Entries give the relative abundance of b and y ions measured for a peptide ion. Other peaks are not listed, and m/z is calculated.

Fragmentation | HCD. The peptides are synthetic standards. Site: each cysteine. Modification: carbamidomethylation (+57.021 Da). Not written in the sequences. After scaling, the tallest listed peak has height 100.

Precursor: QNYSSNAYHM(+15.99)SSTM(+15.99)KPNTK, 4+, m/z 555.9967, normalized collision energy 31
147.1128 21 y1
230.1317 4 y4++
243.1088 19 b2
248.1605 8 y2
294.1792 4 y5++
367.6969 7 y6++
431.8690 8 y11+++
459.2562 100 y4
486.2235 13 y12+++
505.2528 8 y9++
509.9025 23 y13+++
547.9168 22 y14+++
576.9275 67 y15+++
578.7704 16 y10++
587.3511 23 y5
605.9382 62 y16+++
647.2999 53 y11++
660.2926 21 y17+++
694.2791 7 b6
728.8316 42 y12++
764.3502 35 y13++
821.3716 24 y14++
864.8876 32 y15++
908.4036 35 y16++
1009.4983 8 y9

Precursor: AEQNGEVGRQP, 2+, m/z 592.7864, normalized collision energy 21
116.0706 46 y1
201.0870 30 b2
329.1456 36 b3
400.2303 29 y3
457.2518 100 y4
492.7465 70 y9++
535.2547 98 b10++
556.3202 59 y5
728.3210 40 b7
742.3842 47 y7
856.4272 46 y8
1069.5021 67 b10

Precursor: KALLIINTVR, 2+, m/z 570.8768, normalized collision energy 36
175.1190 23 y1
200.1394 14 b2
274.1874 3 y2
313.2234 20 b3
375.2350 5 y3
426.3075 18 b4
489.2780 19 y4
539.3915 7 b5
602.3621 68 y5
652.4756 1 b6
715.4461 100 y6
828.5302 90 y7
941.6143 90 y8
1012.6514 78 y9

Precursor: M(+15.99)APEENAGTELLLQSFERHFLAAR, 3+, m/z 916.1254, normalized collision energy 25
175.1190 1 y1
219.0798 33 b2
435.7565 1 y7++
445.1751 3 b4
574.2177 3 b5
681.3573 2 y11++
688.2607 2 b6
737.8993 2 y12++
759.2978 3 b7
794.4413 2 y13++
850.9834 3 y14++
915.5047 23 y15++
966.0285 4 y16++
994.5392 26 y17++
1030.0579 14 y18++
1087.0792 22 y19++
1151.6006 18 y20++
1216.1218 8 y21++
1264.6482 100 y22++
1300.1667 3 y23++

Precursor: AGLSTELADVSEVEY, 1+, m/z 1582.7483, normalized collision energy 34
129.0659 6 b2
242.1499 50 b3
329.1819 31 b4
430.2296 12 b5
559.2722 100 b6
672.3563 82 b7
743.3934 50 b8
858.4203 91 b9
957.4888 17 b10
1044.5208 10 b11

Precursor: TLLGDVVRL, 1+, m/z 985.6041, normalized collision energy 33
215.1390 12 b2
288.2030 10 y2
328.2231 7 b3
387.2714 7 y3
486.3398 100 y4
500.2715 21 b5
599.3399 19 b6
601.3668 6 y5
658.3882 5 y6
698.4083 6 b7
771.4723 4 y7
854.5094 28 b8
884.5564 3 y8

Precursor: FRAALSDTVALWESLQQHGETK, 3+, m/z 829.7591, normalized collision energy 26
147.1128 29 y1
248.1605 23 y2
431.7245 21 b8++
434.2245 30 y4
481.2587 21 b9++
516.7773 25 b10++
571.2834 29 y5
578.7833 23 y10++
671.8229 41 y11++
699.3420 25 y6
730.8802 20 b13++
761.3940 20 b7
827.4006 30 y7
862.4418 21 b8
940.4847 32 y8
961.5101 25 b9
1027.5167 84 y9
1027.5264 84 b18++
1032.5472 66 b10
1120.5583 71 b20++
1145.6313 100 b11
1156.5593 57 y10
1171.0822 21 b21++
1342.6385 60 y11
1455.7227 17 y12

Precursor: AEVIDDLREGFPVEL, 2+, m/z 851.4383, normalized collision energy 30
132.1019 4 y1
201.0870 59 b2
261.1445 16 y2
300.1554 43 b3
360.2129 2 y3
413.2395 4 b4
457.2657 56 y4
528.2664 2 b5
549.7749 3 b10++
604.3341 5 y5
643.2933 2 b6
671.8355 5 b12++
721.3698 2 b13++
912.4785 8 b8
946.4993 14 y8
1041.5211 5 b9
1059.5834 14 y9
1098.5426 17 b10
1174.6102 10 y10
1245.6110 100 b11
1289.6372 32 y11
1402.7213 19 y12
1441.7322 20 b13
1501.7897 5 y13

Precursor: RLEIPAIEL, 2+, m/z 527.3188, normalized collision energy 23
132.1019 22 y1
261.1445 23 y2
305.1896 5 b5++
340.7081 5 b6++
374.2286 5 y3
397.2502 14 b7++
399.2350 4 b3
461.7715 17 b8++
512.3191 21 b4
542.3184 11 y5
609.3719 1 b5
680.4090 72 b6
793.4930 100 b7
922.5356 37 b8

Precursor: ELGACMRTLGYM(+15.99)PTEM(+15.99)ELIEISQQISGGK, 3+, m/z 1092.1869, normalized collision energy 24
147.1128 6 y1
204.1343 10 y2
261.1557 19 y3
348.1878 54 y4
461.2718 14 y5
589.3304 13 y6
717.3890 17 y7
774.9005 6 y14++
804.4210 92 y8
917.5051 59 y9
919.4124 5 b8
937.4012 10 b16++
938.4720 67 y17++
1001.9225 23 b17++
1011.9897 17 y18++
1032.4965 25 b9
1046.5476 100 y10
1058.4645 41 b18++
1089.5179 11 b10
1093.5214 88 y19++
1115.0066 22 b19++
1159.6317 61 y11
1179.5278 22 b20++
1236.0699 14 b21++
1252.5813 27 b11
1272.7158 25 y12
1343.6152 4 b23++
1399.6167 73 b12
1401.7584 8 y13
1464.1865 5 b25++
1507.7025 5 b26++
1516.7134 5 y27++
1548.7938 11 y14
1597.7172 6 b14

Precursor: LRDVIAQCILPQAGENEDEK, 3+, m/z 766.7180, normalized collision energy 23
147.1128 1 y1
276.1554 2 y2
391.1823 1 y3
398.7374 2 b7++
446.1881 1 y8++
478.7527 22 b8++
484.2878 1 b4
535.2948 38 b9++
558.7438 95 y10++
591.8368 28 b10++
597.3719 5 b5
615.2858 17 y11++
634.2679 2 y5
640.3632 2 b11++
668.4090 4 b6
704.3925 2 b12++
739.9110 7 b13++
751.8432 2 y13++
763.3104 1 y6
796.4676 6 b7
820.3319 14 y7
832.9431 1 b15++
891.3690 11 y8
956.4982 13 b8
1019.4276 3 y9
1069.5823 22 b9
1116.4803 100 y10
1182.6664 37 b10
1229.5645 12 y11
1342.6486 1 y12

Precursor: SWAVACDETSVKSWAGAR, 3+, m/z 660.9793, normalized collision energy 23
175.1190 1 y1
274.1186 53 b2
303.1775 1 y3
345.1557 36 b3
374.2146 1 y4
388.2141 1 y7++
444.2242 9 b4
515.2612 3 b5
531.7881 1 y10++
560.2939 1 y5
596.3094 2 y11++
647.3260 4 y6
653.8229 5 y12++
733.8383 21 y13++
769.3568 72 y14++
775.4210 3 y7
818.8911 42 y15++
854.4096 100 y16++
874.4894 1 y8
961.5214 1 y9
1062.5691 1 y10
1191.6117 1 y11
1306.6385 1 y12